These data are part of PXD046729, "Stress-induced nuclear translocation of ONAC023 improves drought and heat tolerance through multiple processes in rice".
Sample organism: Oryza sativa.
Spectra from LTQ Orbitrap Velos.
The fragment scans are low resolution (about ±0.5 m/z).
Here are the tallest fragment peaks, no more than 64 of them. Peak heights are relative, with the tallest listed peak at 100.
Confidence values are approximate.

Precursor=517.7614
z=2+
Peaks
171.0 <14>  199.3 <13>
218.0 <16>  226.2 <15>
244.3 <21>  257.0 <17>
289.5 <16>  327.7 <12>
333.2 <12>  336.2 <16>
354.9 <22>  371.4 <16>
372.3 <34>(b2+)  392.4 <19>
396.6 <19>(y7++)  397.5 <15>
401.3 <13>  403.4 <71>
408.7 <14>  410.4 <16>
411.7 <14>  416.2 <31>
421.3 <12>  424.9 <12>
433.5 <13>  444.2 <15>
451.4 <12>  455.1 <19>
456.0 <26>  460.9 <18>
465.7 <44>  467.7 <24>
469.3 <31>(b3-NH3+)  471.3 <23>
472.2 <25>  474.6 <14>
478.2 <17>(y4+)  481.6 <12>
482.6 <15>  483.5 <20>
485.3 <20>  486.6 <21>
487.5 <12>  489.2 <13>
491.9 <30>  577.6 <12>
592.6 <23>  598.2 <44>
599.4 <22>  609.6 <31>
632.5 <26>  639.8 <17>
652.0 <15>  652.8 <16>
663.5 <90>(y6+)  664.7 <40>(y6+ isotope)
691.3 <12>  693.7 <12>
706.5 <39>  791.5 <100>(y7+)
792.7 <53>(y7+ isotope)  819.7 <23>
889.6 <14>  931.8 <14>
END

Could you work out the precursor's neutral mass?
1033.508 Da, obtained as 2 × (m/z − 1.00728).

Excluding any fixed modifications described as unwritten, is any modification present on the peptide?
Yes, list phosphorylation on Y1.

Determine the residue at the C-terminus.
That is lysine (K).

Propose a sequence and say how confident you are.
Y(ph)KNALFAK
ID confidence: strong
Could also be: none in contention

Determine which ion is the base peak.
m/z 791.5, ion y7+, the last 7 residues (KNALFAK), charge 1+.

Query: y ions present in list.
y4, y6 and y7.

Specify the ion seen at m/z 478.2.
The ion observed at m/z 478.2 is y4+. It represents the last 4 residues (LFAK), charge 1+.

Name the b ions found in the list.
b2.